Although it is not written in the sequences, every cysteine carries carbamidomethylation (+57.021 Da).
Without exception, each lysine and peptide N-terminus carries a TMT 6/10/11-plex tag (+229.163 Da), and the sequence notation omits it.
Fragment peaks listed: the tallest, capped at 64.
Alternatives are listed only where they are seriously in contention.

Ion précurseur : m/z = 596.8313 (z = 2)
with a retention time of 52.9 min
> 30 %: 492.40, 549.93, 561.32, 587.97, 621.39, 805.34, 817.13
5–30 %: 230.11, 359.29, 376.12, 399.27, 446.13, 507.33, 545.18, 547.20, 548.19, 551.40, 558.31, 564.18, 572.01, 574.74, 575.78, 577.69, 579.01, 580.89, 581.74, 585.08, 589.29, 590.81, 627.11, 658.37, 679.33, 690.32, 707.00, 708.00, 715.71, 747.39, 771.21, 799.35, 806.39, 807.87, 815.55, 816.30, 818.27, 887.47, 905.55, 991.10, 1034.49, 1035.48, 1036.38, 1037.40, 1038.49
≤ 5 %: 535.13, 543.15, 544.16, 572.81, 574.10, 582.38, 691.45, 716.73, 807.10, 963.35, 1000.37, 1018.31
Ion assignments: y4 (535.13), y6 (747.39), b2 (446.13), b3 (545.18), b4 (658.37), b6 (905.55), b7 (1018.31), b6-H2O (887.47), b7-H2O (1000.37), p-H2O^2+ (587.97)
Proposed peptides:
1. SEVICSIR (strong)
Modifications: only the fixed ones
Chemical formula: C47[13C]4H90N13[15N]O16S
Calculated monoisotopic mass: 1191.6484 Da
Precursor error: -0.3 ppm
Share of listed intensity explained: 15%
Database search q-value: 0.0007
Stretches of unproven order: S1-E2, C5-S6

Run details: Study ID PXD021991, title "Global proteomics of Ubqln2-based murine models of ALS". Species listed for the study: Homo sapiens and Mus musculus. Conditions of this sample: material: hippocampus; tmt channels: Ubqln2 knockout and wild type littermates mixed; method: TMT10-plex SPS-MS3, Orbitrap Fusion; fraction: 4. The sample was digested using trypsin. Fragmentation by CID. Fragments were measured at unit resolution, so match them within 0.5 m/z.